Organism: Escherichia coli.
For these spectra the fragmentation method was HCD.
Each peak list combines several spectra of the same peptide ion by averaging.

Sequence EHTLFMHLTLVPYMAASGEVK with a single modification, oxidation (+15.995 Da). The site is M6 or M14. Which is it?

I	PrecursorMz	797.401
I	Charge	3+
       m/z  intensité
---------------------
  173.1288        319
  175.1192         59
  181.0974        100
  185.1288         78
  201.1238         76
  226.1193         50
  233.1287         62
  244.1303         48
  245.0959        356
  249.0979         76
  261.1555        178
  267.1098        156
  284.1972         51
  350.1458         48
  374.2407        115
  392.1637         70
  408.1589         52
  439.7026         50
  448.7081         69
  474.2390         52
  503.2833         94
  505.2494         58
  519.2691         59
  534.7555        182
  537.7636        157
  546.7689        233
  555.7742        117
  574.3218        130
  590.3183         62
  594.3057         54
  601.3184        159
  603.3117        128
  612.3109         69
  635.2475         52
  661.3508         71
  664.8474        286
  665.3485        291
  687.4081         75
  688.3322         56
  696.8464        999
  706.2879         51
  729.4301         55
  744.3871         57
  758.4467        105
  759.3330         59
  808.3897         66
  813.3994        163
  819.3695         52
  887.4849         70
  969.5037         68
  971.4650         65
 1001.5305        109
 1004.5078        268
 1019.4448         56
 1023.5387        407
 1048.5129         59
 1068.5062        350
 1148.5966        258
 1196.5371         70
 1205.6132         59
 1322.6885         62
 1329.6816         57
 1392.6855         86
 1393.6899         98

The location is M14: EHTLFMHLTLVPYM[Oxidation]AASGEVK. Evidence: y10++ at 534.7555, b9++ at 555.7742 and y10 at 1068.5062. Fits M14. Does not fit M6.

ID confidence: 0.99
Peak identities: 519.2691 is y5, 590.3183 is y6, 661.3508 is y7, 808.3897 is y8, 971.4650 is y9, 1068.5062 is y10, 534.7555 is y10++, 267.1098 is b2, 448.7081 is b7++, 505.2494 is b8++, 555.7742 is b9++, 612.3109 is b10++, 1322.6885 is b11, 744.3871 is y8-CH4SO, 1004.5078 is y10-CH4SO, 249.0979 is b2-H2O, 350.1458 is b3-H2O, 439.7026 is b7-H2O++, 546.7689 is b9-H2O++, 1205.6132 is b10-H2O, 603.3117 is b10-H2O++, 408.1589 is int(PYM[Oxidation])